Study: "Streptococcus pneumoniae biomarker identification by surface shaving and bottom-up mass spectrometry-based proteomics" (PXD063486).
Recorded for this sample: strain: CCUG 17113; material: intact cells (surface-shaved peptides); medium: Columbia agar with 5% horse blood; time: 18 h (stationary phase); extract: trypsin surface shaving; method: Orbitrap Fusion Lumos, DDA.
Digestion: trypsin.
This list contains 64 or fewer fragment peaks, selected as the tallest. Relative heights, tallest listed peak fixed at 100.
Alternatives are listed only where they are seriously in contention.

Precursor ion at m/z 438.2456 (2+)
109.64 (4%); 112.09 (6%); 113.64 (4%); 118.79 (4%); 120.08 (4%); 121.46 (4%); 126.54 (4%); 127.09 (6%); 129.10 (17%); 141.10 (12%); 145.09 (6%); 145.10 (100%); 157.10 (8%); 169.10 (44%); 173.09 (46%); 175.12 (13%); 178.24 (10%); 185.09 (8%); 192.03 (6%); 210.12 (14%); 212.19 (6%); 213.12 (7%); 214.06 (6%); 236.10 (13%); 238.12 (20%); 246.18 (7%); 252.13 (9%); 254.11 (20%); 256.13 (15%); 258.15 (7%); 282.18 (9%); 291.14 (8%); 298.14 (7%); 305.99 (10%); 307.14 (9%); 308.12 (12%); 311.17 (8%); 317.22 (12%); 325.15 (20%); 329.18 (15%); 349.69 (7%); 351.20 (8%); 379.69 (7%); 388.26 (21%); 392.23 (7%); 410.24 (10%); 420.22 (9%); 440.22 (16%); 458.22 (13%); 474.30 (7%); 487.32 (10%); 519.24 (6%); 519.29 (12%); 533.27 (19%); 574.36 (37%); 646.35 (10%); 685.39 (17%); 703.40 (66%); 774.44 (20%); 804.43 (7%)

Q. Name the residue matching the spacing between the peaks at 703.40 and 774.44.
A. Gap 71.04: alanine (A), residue mass 71.04.

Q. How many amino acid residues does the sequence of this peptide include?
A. It has 9 residues.

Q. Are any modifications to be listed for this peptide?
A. No.

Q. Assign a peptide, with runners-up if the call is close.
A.
* TAESVAAVK | 99%

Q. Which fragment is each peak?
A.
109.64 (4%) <unknown>; 112.09 (6%) <unknown>; 113.64 (4%) <unknown>; 118.79 (4%) <unknown>; 120.08 (4%) <unknown>; 121.46 (4%) <unknown>; 126.54 (4%) <unknown>; 127.09 (6%) <unknown>; 129.10 (17%) <y1-H2O+>; 141.10 (12%) <unknown>; 145.09 (6%) <unknown>; 145.10 (100%) <a2+>; 157.10 (8%) <unknown>; 169.10 (44%) <unknown>; 173.09 (46%) <b2+>; 175.12 (13%) <unknown>; 178.24 (10%) <unknown>; 185.09 (8%) <unknown>; 192.03 (6%) <unknown>; 210.12 (14%) <unknown>; 212.19 (6%) <unknown>; 213.12 (7%) <unknown>; 214.06 (6%) <unknown>; 236.10 (13%) <unknown>; 238.12 (20%) <unknown>; 246.18 (7%) <y2+>; 252.13 (9%) <unknown>; 254.11 (20%) <unknown>; 256.13 (15%) <unknown>; 258.15 (7%) <internal-SVA>; 282.18 (9%) <unknown>; 291.14 (8%) <unknown>; 298.14 (7%) <unknown>; 305.99 (10%) <unknown>; 307.14 (9%) <unknown>; 308.12 (12%) <unknown>; 311.17 (8%) <unknown>; 317.22 (12%) <y3+>; 325.15 (20%) <unknown>; 329.18 (15%) <internal-SVAA>; 349.69 (7%) <unknown>; 351.20 (8%) <unknown>; 379.69 (7%) <unknown>; 388.26 (21%) <y4+>; 392.23 (7%) <unknown>; 410.24 (10%) <unknown>; 420.22 (9%) <unknown>; 440.22 (16%) <unknown>; 458.22 (13%) <unknown>; 474.30 (7%) <unknown>; 487.32 (10%) <y5+>; 519.24 (6%) <unknown>; 519.29 (12%) <unknown>; 533.27 (19%) <unknown>; 574.36 (37%) <y6+>; 646.35 (10%) <unknown>; 685.39 (17%) <y7-H2O+>; 703.40 (66%) <y7+>; 774.44 (20%) <y8+>; 804.43 (7%) <unknown>

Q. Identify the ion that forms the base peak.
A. That's a2+ at m/z 145.10, in other words the first 2 residues (TA), charge 1+, minus CO.

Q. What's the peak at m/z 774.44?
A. Ion y8+ is the peak at m/z 774.44: the last 8 residues (AESVAAVK), charge 1+.